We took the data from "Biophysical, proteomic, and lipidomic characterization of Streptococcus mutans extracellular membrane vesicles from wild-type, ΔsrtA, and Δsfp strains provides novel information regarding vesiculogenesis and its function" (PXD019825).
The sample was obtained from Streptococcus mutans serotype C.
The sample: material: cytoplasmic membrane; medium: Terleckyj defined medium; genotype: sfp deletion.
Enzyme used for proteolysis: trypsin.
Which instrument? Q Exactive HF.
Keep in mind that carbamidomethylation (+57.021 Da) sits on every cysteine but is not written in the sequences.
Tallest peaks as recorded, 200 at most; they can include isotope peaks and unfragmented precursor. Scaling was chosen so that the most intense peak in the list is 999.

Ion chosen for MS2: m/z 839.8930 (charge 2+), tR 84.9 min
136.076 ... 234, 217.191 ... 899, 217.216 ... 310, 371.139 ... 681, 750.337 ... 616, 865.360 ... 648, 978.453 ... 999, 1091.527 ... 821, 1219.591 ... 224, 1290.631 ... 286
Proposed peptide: EMQAQLLDSMDLER - 90%
Chemical formula: C68H115N19O26S2
Backbone bonds with an ion: 6 of 13
Protein match: Elongation factor 4 (lepA, Q8DTF3)
Protein positions: 44-57
Organism: Streptococcus mutans
Precursor neutral mass: 1677.771 Da
Identified fragments: 978.453 y8; 1091.527 y9; 371.139 b3-H2O; 865.360 y7; 750.337 y6; 1290.631 y11; 1219.591 y10